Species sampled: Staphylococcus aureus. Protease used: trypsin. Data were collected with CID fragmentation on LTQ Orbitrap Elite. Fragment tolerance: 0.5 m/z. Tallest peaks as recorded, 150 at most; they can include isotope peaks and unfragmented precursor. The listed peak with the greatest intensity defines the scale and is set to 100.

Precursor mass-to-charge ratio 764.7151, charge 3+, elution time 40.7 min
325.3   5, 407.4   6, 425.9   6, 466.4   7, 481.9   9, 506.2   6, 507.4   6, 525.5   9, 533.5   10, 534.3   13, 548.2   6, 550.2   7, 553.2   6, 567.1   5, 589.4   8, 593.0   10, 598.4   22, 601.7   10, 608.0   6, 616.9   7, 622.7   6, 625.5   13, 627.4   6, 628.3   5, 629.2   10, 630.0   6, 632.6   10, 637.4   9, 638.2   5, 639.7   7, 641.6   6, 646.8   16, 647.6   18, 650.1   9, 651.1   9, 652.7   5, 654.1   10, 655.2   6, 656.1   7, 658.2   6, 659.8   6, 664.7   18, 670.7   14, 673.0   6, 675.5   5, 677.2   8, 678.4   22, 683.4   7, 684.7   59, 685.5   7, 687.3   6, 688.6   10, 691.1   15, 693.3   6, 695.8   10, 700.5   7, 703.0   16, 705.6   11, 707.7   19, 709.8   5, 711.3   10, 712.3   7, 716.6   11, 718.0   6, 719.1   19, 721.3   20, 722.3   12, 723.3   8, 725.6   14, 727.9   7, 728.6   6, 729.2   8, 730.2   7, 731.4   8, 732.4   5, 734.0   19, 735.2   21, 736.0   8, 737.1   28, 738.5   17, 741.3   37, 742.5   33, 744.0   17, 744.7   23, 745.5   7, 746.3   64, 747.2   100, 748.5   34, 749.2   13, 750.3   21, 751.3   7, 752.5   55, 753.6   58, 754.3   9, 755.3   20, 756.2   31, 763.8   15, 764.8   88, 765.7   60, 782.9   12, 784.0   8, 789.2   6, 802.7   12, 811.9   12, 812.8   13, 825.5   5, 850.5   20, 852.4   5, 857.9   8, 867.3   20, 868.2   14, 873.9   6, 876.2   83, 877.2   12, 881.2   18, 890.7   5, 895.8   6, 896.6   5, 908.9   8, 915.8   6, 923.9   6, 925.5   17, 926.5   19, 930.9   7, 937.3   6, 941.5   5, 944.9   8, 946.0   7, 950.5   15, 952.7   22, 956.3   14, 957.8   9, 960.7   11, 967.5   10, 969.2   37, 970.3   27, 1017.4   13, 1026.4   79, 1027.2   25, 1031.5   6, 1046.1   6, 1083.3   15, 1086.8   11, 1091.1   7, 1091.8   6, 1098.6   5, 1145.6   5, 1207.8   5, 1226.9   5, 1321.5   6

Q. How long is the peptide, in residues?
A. Length: 21 residues.

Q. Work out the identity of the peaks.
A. 850.5 [y7], 691.1 [y12 2+], 747.2 [y13 2+ +L], 811.9 [y14 2+ +E], 876.2 [y15 2+ +Q], 925.5 [y16 2+ +V], 969.2 [y17 2+ +S], 1026.4 [y18 2+ +N], 684.7 [y18 3+], 741.3 [y20 3+ +GI], 1098.6 [b11], 748.5 [b15-H2O 2+]

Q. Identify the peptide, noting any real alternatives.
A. AGINSVQELADKSEADMMKVR
ID confidence: 0.99

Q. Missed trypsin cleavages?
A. 2 missed, following K12 and K19.

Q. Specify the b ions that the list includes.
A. b11.

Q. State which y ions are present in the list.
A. y7, y12, y13, y14, y15, y16, y17, y18 and y20.

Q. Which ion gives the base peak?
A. The peak at m/z 747.2 comes from y13 2+, that is, the last 13 residues (LADKSEADMMKVR), charge 2+.